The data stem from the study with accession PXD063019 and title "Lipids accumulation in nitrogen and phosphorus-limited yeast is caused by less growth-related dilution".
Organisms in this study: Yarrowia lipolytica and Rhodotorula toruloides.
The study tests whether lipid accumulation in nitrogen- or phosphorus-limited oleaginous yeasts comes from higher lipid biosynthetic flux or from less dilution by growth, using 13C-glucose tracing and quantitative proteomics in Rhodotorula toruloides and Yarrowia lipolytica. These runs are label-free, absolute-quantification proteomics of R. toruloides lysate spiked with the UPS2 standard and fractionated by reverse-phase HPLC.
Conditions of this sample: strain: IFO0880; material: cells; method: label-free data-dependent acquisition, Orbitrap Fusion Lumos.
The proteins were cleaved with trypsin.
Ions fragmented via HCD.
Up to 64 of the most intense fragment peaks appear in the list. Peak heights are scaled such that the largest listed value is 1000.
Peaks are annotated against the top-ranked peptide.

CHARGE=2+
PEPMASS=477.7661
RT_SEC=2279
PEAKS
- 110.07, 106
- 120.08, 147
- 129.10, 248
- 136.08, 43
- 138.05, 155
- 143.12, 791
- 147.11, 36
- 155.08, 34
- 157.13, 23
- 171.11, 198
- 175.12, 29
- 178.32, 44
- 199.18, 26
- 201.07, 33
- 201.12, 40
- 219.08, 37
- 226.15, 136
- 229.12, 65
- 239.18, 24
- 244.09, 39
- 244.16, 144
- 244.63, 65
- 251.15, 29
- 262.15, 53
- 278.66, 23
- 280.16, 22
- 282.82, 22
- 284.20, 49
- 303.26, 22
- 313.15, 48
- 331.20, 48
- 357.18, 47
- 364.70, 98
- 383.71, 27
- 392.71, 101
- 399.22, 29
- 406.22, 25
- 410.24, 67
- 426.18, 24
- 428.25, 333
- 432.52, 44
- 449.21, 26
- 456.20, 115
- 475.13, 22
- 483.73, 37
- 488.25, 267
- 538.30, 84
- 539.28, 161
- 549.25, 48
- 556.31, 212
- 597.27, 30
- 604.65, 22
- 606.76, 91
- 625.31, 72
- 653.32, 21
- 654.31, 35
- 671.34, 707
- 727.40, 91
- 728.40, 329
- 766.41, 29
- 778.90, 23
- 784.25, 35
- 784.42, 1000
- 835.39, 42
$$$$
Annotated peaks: y1-H2O 129.10, a2 143.12, y1 147.11, b2 171.11, int. LD-CO 201.12, y2-H2O 226.15, int. LD 229.12, int. DQ 244.09, y2 244.16, y5(2+) 278.66, b3 284.20, y3 331.20, int. LDQ 357.18, y7-H2O(2+) 383.71, y7(2+) 392.71, b4 399.22, y4-H2O 410.24, y4 428.25, y5-H2O 538.30, y5-NH3 539.28, y5 556.31, y6-H2O 653.32, y6-NH3 654.31, y6 671.34, y7-H2O 766.41, y7 784.42
Best match: GLLDQPSPK
Certainty: 0.99
Modified residues: none | Monoisotopic mass: 953.5182 Da | Error: -0.6 ppm | Matched intensity: 66% | Bonds covered: 7 of 8 | Neutral mass: 953.518 Da | Order not fixed by the main ion series: G1-L2